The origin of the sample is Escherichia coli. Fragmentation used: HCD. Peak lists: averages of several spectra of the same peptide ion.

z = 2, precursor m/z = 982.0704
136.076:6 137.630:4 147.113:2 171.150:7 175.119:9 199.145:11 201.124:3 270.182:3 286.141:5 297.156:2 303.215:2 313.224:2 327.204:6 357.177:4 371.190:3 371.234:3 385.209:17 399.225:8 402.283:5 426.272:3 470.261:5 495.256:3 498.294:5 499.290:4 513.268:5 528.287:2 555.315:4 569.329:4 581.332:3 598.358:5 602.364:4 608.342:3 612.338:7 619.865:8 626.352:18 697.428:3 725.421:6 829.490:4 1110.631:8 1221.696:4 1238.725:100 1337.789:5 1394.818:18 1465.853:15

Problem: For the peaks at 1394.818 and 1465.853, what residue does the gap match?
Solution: The distance between the peaks is 71.035, which fits the residue mass of alanine (A), 71.037.

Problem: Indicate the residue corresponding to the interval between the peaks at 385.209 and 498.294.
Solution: For a gap of 113.085, the match is leucine or isoleucine (L/I), with residue mass 113.084.

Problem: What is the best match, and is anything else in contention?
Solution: VVADIAGVPAQINIAEVRK
Probability: 0.99

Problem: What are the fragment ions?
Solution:
147.11 y1
171.15 a2
199.15 b2
270.18 b3
286.14 int(VAD)
297.16 int(PAQ)
303.22 y2
357.18 int(DIAG)
371.19 int(ADIA)
385.21 b4
399.23 int(VADI)
402.28 y3
498.29 b5
499.29 b5 M+1
569.33 b6
598.36 a7
602.36 y5
608.34 b7-H2O
619.87 y11^2+
626.35 b7
697.43 a8
725.42 b8
829.49 y7
1221.70 y11-NH3
1238.73 y11
1337.79 y12
1394.82 y13
1465.85 y14

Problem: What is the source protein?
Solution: Small ribosomal subunit protein uS3 (rpsC, P0A7V3), residues 90 to 108.

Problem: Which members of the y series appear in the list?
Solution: y1, y2, y3, y5, y7, y11, y12, y13 and y14.